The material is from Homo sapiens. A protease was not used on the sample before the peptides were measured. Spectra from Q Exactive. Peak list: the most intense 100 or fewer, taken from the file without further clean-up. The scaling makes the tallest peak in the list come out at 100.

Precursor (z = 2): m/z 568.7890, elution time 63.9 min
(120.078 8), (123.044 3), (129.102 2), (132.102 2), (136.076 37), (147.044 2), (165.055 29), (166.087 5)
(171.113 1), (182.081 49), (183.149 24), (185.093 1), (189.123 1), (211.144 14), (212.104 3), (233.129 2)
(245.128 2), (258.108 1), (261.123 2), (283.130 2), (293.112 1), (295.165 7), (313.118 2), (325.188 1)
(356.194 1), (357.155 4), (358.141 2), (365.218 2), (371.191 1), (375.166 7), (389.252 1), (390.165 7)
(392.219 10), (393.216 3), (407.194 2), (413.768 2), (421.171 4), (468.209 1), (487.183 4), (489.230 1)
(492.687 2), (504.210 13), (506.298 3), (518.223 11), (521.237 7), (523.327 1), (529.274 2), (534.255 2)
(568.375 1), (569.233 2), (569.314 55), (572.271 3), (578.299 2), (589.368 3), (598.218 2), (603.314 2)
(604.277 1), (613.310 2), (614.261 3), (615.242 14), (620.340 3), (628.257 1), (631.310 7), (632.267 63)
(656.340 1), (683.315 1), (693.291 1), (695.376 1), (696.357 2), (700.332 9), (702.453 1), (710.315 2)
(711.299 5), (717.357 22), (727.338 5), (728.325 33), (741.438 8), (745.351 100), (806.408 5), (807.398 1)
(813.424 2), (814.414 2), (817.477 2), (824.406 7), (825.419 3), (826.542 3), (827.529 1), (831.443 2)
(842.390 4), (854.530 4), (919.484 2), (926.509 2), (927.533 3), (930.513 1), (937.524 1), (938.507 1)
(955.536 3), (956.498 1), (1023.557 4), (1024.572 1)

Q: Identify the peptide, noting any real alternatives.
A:
  NPYEQLPIY (98%)

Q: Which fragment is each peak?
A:
182.081 y1
295.165 y2
392.219 y3
212.104 b2
375.166 b3
504.210 b4
632.267 b5
745.351 b6
357.155 b3-18
358.141 b3-17
487.183 b4-17
614.261 b5-18
615.242 b5-17
727.338 b6-18
728.325 b6-17
717.357 a6
183.149 int. LP-28
211.144 int. LP
233.129 int. PY-28
258.108 int. EQ
261.123 int. PY
293.112 int. YE
371.191 int. EQL
390.165 int. PYE
421.171 int. YEQ
518.223 int. PYEQ
534.255 int. YEQL
631.310 int. PYEQL
136.076 imm(Y)

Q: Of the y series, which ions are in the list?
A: y1, y2 and y3.

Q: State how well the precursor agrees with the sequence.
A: Error in ppm: +7.4 (calculated m/z 568.7848).